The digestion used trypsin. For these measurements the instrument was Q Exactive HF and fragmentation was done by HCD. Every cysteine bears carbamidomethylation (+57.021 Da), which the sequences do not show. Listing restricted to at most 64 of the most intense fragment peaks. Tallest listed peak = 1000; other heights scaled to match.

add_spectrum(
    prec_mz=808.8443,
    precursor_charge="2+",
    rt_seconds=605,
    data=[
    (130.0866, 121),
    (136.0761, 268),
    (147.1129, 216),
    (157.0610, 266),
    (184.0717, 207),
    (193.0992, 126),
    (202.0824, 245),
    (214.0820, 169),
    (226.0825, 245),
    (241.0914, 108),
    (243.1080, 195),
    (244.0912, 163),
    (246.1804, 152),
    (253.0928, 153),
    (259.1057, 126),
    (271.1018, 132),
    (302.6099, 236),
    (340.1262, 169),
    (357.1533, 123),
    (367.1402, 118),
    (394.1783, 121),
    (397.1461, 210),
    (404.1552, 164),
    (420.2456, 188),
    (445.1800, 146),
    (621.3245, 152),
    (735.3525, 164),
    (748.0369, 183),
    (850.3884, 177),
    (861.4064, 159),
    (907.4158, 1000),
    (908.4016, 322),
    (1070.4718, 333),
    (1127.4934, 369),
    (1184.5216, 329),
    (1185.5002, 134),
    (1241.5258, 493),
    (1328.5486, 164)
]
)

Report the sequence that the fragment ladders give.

Precursor m/z 808.8443, charge 2+, neutral mass 1615.674 Da.

y series, read from the C-terminus, beginning at water plus a proton (19.018):
y1 147.1129: +128.0951 = K
y2 246.1804: +99.0675 = V
y4 420.2456: +174.0652 = maybe S + S
y? 621.3245: +201.0789 = tentatively N + S, order unknown
y? 735.3525: +114.0280 = maybe N, or G + G
y? 850.3884: +115.0359 = maybe D
y? 907.4158: +57.0274 = G
y? 1070.4718: +163.0560 = Y
y? 1127.4934: +57.0216 = G
y? 1184.5216: +57.0282 = G
y? 1241.5258: +57.0042 = G
y? 1328.5486: +87.0228 = S
From the last y ion up to MH+: 288.13 = tentatively C(+57.02) + K, order unknown

These steps get as far as <gap 288.13>SGGGYG<gap 115.0359><gap 114.0280><gap 201.0789><gap 174.0652>VK, leaving the gaps open.

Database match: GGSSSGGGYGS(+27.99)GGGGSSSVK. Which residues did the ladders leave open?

- GGSS: calculated 288.107, observed 288.13
- S(+27.99): calculated 115.027, observed 115.0359
- GG: calculated 114.043, observed 114.0280
- GGS: calculated 201.075, observed 201.0789
- SS: calculated 174.064, observed 174.0652
Peptide mass: 1615.671 Da (calculated).

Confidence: 85%
Fragment matches: {"y1": 147.1129, "y2": 246.1804, "y4": 420.2456, "y7": 621.3245, "y9": 735.3525, "y10": 850.3884, "y11": 907.4158, "y12": 1070.4718, "y13": 1127.4934, "y14": 1184.5216, "y15": 1241.5258, "y16": 1328.5486, "b3": 202.0824, "y1-NH3": 130.0866, "b3-H2O": 184.0717, "b4-H2O": 271.1018, "SGGG internal": 259.1057, "immonium Y": 136.0761}